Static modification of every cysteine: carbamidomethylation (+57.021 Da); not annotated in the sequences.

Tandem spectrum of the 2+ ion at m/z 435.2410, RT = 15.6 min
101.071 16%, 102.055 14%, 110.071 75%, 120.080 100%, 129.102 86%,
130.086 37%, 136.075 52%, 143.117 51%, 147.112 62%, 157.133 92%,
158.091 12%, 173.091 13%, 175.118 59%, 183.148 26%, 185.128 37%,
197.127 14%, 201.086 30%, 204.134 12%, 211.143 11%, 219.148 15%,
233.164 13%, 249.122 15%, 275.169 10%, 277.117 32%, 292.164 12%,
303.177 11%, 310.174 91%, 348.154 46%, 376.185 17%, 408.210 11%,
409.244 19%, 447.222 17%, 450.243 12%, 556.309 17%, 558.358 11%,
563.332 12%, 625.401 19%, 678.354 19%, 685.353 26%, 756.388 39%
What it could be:
1. LAEFVYK, probability 99%
Calculated mass: 868.4695 Da
Explained intensity: 68%
Backbone bonds with an ion: 6 of 6
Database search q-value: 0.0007
Order not fixed by the main ion series: none
Peak identities: 120.080 -> imm(F), 157.133 -> a2, 310.174 -> y2, 129.102 -> y1-H2O, 147.112 -> y1, 136.075 -> imm(Y), 348.154 -> int AEF, 756.388 -> y6, 185.128 -> b2, 130.086 -> y1-NH3, 277.117 -> int EF, 201.086 -> int AE, 685.353 -> y5, 409.244 -> y3, 556.309 -> y4, 376.185 -> int EFV, 447.222 -> int AEFV, 249.122 -> int EF-CO, 102.055 -> imm(E), 173.091 -> int AE-CO, 292.164 -> y2-H2O

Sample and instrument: The sample was digested using trypsin. Acquisition: HCD on Q Exactive HF.